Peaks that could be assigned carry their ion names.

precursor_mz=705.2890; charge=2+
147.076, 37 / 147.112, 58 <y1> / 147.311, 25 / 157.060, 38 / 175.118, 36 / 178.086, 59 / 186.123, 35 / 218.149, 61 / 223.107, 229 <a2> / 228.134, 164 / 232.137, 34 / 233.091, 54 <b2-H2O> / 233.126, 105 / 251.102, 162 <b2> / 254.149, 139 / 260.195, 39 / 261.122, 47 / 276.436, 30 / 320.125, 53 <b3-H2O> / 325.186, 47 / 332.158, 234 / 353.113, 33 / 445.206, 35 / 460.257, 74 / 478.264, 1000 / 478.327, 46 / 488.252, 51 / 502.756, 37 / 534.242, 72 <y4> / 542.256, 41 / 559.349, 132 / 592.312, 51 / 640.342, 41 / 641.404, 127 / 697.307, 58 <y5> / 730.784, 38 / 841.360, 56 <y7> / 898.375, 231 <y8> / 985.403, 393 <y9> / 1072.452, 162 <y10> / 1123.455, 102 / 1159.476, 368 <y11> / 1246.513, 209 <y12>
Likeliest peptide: YSSSSGGSYEEEK, 0.99
Modified residues: none
Molecular formula: C58H84N14O27
Calculated monoisotopic mass: 1408.5630 Da
Precursor mass error: +0.3 ppm
Bonds covered: 9 of 12
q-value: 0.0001
From protein: Protein furry homolog-like (FRYL, O94915)
Organism: Homo sapiens
Stretches of unproven order: G7-S8

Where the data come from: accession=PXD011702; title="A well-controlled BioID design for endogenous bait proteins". Derived from Homo sapiens. Sample conditions: strain: HCT116; material: cells; treatment: doxorubicin and biotin; dose: doxorubicin 1 µM; biotin 50 µM; time: 24 h; medium: McCoy's 5A with dialyzed FBS; extract: streptavidin enrichment of biotinylated proteins. Digestion protease: trypsin. Note that the instrument was Q Exactive. The software merged each recognised isotope cluster into one peak at charge 1.